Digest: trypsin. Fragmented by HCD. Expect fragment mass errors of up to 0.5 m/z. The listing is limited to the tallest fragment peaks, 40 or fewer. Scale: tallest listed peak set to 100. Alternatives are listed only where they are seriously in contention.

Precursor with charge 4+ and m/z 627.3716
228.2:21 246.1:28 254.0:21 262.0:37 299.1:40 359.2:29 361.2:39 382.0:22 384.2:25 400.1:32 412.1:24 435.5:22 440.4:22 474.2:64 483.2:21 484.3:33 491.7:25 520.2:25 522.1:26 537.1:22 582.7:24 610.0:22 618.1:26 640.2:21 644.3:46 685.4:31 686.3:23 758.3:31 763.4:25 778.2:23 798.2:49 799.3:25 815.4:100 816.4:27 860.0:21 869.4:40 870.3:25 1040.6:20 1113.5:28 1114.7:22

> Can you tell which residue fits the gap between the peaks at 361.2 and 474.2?
For a gap of 113.0, the match is leucine or isoleucine (L/I), with residue mass 113.1.

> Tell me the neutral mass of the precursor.
Mass (neutral) 2505.457 Da, computed as (m/z − 1.00728) × 4.

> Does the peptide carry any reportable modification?
None.

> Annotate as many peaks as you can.
m/z 815.4: y8
m/z 474.2: y4
m/z 798.2: b8
m/z 644.3: y6
m/z 869.4: b9
m/z 361.2: y3
m/z 262.0: y2
m/z 685.4: b7
m/z 758.3: y7
m/z 359.2: b3
m/z 1113.5: y12
m/z 246.1: b2
m/z 816.4: y8 M+1
m/z 870.3: b9 M+1
m/z 799.3: b8 M+1
m/z 763.4: y17++
m/z 491.7: b10++
m/z 1114.7: y12 M+1

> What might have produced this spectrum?
MNLIAAAIAIGLGALGAGIGNGLIVSR (99%)

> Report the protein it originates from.
ATP synthase subunit c (atpE, P37815), residues 1 to 27.